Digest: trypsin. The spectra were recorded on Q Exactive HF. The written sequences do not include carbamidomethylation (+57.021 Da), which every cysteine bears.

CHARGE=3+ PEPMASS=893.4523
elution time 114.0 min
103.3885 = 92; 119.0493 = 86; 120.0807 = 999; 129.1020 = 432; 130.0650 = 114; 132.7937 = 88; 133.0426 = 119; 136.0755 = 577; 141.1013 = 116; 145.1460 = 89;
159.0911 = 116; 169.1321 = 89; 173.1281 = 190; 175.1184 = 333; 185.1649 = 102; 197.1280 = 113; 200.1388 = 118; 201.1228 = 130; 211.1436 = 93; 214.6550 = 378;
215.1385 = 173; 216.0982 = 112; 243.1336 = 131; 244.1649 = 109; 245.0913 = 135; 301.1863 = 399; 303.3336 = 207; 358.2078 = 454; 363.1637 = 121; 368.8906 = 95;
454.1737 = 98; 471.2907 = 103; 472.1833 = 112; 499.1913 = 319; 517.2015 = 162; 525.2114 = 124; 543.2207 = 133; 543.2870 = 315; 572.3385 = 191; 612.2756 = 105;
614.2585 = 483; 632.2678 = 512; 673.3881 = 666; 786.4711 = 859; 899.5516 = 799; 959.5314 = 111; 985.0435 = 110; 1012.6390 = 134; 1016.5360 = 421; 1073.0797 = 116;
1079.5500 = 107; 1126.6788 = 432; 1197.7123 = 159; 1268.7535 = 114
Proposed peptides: {"ELCSAAITM[Oxidation]SDNTAANLLLTTIGGPK": "99%"}
Molecular formula: C112H192N30O41S2
Theoretical neutral mass: 2677.3303 Da
Error: +1.8 ppm
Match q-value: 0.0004
Assigned peaks: 786.4711 is y8, 899.5516 is y9, 673.3881 is y7, 632.2678 is b6, 614.2585 is b6-18, 358.2078 is y4, 1126.6788 is y11, 129.1020 is y1-18, 301.1863 is y3, 572.3385 is y6, 215.1385 is a2, 1197.7123 is y12, 1012.6390 is y10, 543.2207 is b5-18, 243.1336 is b2, 133.0426 is C(cam) immonium, 1268.7535 is y13, 472.1833 is b4-18, 216.0982 is int. NT, 244.1649 is y2, 471.2907 is y5